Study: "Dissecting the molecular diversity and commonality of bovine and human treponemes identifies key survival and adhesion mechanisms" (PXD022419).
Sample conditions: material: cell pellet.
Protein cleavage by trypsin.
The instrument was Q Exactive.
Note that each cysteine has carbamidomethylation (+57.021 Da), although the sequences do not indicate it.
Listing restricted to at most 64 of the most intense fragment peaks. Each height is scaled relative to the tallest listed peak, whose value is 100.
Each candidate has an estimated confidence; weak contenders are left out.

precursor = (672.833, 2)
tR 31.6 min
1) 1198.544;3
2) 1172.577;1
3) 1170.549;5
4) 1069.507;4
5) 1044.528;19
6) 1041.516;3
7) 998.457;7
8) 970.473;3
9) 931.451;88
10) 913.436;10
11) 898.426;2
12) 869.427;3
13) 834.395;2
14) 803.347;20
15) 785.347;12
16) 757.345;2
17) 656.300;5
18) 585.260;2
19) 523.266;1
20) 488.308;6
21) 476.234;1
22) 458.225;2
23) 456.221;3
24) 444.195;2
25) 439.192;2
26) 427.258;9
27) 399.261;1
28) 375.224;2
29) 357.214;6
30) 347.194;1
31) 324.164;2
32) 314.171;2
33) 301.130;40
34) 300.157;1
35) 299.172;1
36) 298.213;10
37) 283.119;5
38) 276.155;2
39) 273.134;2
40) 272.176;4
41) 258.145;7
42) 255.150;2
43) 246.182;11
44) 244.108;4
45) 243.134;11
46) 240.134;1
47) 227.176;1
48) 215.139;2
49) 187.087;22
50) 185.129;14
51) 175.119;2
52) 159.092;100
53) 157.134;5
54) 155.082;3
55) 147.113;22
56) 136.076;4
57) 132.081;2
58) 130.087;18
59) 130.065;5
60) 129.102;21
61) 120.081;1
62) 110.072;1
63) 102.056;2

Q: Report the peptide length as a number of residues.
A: 12 amino acid residues.

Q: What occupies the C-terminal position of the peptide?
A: Lysine (K)

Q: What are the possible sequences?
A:
* GGWLPSRDEAEK | 99%

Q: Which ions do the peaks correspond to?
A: immonium E 102.06, y1-H2O 129.10, y1-NH3 130.09, y1 147.11, immonium W 159.09, GW internal 244.11, y2-H2O 258.15, a3 273.13, y2 276.16, b3-H2O 283.12, b3 301.13, y3 347.19, PSRD internal 456.22, y4-H2O 458.23, y4 476.23, PSRDE internal 585.26, PSRDEA internal 656.30, y7 834.40, b8 869.43, y8-H2O 913.44, y8 931.45, a9 970.47, b9 998.46, a10 1041.52, y9 1044.53, b10 1069.51, a11 1170.55, b11 1198.54